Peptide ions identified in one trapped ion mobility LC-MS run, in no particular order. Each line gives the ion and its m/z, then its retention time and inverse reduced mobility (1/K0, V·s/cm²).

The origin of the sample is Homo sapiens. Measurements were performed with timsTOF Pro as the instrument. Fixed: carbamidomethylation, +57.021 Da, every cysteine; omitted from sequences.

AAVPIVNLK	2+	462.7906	50.1	0.816
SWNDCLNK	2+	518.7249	32.0	0.838
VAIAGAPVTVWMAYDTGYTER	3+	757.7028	87.8	1.012
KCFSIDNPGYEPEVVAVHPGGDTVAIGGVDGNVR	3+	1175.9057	68.3	1.117
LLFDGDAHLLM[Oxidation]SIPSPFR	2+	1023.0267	95.9	1.268
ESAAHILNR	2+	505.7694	22.1	0.851
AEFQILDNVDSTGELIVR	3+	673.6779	86.5	0.945
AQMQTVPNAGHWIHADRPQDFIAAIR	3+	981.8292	69.3	1.138
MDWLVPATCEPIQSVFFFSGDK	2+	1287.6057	106.1	1.327
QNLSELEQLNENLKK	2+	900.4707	52.0	1.152
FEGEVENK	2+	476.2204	18.7	0.805
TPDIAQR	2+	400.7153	19.0	0.756
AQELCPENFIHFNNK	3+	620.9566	63.4	0.902
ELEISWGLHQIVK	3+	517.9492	71.1	0.840
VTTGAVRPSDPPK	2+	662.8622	21.7	0.978
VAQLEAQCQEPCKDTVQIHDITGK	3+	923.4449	45.9	1.071
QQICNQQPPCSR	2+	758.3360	22.1	0.995
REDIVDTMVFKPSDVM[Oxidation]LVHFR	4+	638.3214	74.9	0.942
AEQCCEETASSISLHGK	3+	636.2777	30.2	0.917
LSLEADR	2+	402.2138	28.9	0.780
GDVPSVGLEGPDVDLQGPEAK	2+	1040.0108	67.3	1.174
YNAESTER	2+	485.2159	6.7	0.817
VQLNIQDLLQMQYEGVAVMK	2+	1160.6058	101.6	1.284
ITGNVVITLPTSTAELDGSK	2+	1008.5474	73.1	1.217
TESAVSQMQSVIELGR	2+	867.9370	71.5	1.094
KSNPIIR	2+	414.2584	4.2	0.770
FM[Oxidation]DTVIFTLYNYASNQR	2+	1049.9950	90.5	1.209
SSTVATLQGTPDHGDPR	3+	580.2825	30.1	0.853
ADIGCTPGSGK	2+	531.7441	19.3	0.847
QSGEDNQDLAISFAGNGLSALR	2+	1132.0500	79.9	1.244
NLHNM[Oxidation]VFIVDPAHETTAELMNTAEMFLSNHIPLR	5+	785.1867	104.7	1.075
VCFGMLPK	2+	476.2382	52.6	0.810
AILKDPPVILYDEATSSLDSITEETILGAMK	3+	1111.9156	108.8	1.097
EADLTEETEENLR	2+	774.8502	44.7	1.028
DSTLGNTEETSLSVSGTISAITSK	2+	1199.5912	80.3	1.312
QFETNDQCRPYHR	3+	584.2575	20.5	0.821
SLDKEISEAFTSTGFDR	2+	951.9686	70.8	1.163
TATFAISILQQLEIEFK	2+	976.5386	109.5	1.199
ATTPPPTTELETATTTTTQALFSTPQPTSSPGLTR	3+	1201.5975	86.8	1.285
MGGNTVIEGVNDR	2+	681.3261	38.0	0.974
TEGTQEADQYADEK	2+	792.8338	26.1	1.012
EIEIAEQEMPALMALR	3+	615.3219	87.4	0.906
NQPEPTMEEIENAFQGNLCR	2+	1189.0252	83.4	1.271
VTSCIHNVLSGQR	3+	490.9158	33.5	0.768
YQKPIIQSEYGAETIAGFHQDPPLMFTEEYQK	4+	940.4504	77.3	0.961
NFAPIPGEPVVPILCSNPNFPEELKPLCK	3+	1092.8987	95.1	1.085
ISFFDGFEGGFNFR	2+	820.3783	96.1	1.046
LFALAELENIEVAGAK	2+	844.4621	90.9	1.114
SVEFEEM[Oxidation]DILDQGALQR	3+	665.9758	69.7	0.925
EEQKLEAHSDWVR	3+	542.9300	30.0	0.854
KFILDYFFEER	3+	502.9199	86.8	0.783
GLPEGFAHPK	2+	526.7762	31.6	0.887
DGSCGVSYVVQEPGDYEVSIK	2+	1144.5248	67.9	1.251
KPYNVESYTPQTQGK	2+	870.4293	30.9	1.065
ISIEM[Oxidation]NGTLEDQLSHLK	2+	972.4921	63.5	1.216
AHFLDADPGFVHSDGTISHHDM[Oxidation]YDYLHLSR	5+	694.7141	60.3	0.954
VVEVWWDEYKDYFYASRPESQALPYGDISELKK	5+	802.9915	87.0	1.017
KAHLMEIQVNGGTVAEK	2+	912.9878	38.3	1.114
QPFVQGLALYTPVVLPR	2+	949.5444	92.9	1.147
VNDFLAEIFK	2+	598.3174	89.4	0.921